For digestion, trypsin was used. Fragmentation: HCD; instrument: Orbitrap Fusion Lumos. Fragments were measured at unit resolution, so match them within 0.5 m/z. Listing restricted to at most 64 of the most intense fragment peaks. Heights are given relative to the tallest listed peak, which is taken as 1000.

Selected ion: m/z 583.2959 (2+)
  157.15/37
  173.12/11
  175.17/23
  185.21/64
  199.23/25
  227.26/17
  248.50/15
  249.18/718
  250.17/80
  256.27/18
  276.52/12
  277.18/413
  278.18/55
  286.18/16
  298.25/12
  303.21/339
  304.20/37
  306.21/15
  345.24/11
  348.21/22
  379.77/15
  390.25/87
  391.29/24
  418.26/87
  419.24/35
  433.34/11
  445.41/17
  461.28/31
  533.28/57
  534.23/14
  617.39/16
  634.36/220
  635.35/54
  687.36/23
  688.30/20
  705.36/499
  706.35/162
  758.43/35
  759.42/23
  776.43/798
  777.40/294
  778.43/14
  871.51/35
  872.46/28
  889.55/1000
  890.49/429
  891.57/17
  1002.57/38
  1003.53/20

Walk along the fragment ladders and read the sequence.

The neutral mass calculated from the precursor m/z 583.2959 and charge 2+ is 1164.577 Da.

For the y series, read from the C-terminus and start from water plus a proton (19.018):
y1 175.17: +156.15 = R
y2 303.21: +128.04 = K/Q
y3 418.26: +115.05 = D
y4 533.28: +115.02 = D
y5 634.36: +101.08 = T
y6 705.36: +71.00 = A
y7 776.43: +71.07 = A
y8 889.55: +113.12 = L/I
y9 1002.57: +113.02 = L/I
Remaining mass between the last y ion and MH+: 163.01 = Y

b fragments, read from the N-terminus, starting with one proton (1.007):
b2 277.18: +276.17 = tentatively E + F, or E + M(+15.99), or L/I + Y, order unknown
b3 390.25: +113.07 = L/I
b4 461.28: +71.03 = A

For the matched peptide, YIIAATDDQR, the calculated mass is 1164.578 Da. The steps do not tell L from I or K from Q, so the letters chosen there are not shown by the ladders.

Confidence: 99%
Fragment annotation:
175.17: y_1 +R
303.21: y_2 +Q
418.26: y_3 +D
533.28: y_4 +D
634.36: y_5 +T
705.36: y_6 +A
776.43: y_7 +A
889.55: y_8 +I
1002.57: y_9 +I
277.18: b_2 +YI
390.25: b_3 +I
461.28: b_4 +A
157.15: y_1-H2O
687.36: y_6-H2O
758.43: y_7-H2O
871.51: y_8-H2O
249.18: a_2
391.29: b_3+i
534.23: y_4+i
635.35: y_5+i
706.35: y_6+i
777.40: y_7+i
890.49: y_8+i
1003.53: y_9+i